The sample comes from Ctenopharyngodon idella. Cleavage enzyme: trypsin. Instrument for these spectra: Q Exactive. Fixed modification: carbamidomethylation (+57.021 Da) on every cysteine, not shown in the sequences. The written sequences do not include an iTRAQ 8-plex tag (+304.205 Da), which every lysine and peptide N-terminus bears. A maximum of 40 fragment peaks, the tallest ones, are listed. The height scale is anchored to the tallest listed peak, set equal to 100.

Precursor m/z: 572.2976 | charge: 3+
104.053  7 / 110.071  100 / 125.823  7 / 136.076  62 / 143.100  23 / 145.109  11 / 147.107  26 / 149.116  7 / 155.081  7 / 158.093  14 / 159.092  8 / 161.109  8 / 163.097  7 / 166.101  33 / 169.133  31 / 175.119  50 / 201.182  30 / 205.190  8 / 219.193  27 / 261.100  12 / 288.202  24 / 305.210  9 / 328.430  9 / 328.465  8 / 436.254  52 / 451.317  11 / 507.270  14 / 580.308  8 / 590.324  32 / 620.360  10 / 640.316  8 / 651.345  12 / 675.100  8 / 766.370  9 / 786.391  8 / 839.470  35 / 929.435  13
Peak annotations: 175.119 (y1 +R), 288.202 (y2 +L), 580.308 (y4 +YE), 651.345 (y5 +A), 766.370 (y6 +D), 929.435 (y7 +Y), 640.316 (y11++), 436.254 (b1 +M), 590.324 (b3 +PG), 158.093 (y1-NH3), 104.053 (imm. M), 136.076 (imm. Y), 305.210 (tag ion)
Candidate: MPGPVYDAYELR
How sure: 99%
Next best: none in contention
Mods: only the fixed ones; Formula: C71[13C]7H119N18[15N]O22S; Source protein: Annexin (B7U3W3); Taxon: Ctenopharyngodon idella; Specificity: one end was not made by the enzyme; Order not fixed by the main ion series: P2-G3, P4-V5, Y9-E10